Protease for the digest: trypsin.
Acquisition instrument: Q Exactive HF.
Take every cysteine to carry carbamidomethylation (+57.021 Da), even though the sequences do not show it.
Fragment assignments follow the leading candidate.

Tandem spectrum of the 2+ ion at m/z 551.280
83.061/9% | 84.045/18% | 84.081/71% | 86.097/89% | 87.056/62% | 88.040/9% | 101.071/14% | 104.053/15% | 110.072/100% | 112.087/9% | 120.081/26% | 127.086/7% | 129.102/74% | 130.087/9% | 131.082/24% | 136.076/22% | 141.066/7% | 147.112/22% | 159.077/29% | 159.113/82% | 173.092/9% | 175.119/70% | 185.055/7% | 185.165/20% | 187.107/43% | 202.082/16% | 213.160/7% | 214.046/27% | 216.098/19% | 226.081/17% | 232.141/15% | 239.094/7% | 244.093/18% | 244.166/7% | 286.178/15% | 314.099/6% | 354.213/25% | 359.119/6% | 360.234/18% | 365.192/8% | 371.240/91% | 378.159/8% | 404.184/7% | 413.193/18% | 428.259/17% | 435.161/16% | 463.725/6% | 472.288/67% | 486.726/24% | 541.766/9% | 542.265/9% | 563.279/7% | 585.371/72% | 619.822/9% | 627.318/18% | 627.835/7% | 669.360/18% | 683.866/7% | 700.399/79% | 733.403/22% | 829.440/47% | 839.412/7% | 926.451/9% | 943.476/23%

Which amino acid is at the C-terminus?
R, arginine.

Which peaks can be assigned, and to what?
84.045: imm(E-H2O)
86.097: imm(L/I)
87.056: imm(N)
88.040: imm(D)
112.087: imm(R-NH3)
131.082: a2
141.066: b2-H2O
159.077: b2
175.119: y1
354.213: y3-NH3
359.119: NED internal
371.240: y3
472.288: y4
585.371: y5
700.399: y6
829.440: y7
926.451: y8-NH3
943.476: y8

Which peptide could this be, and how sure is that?
ASNEDLTPVR
Match confidence: 99%

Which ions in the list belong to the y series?
y1, y3, y4, y5, y6, y7 and y8.

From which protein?
Homogentisate 1,2-dioxygenase (DPMN_052066, A0A9D4CKA8), residues 305 to 314.

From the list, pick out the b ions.
b2.

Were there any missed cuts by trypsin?
Missed sites: 0.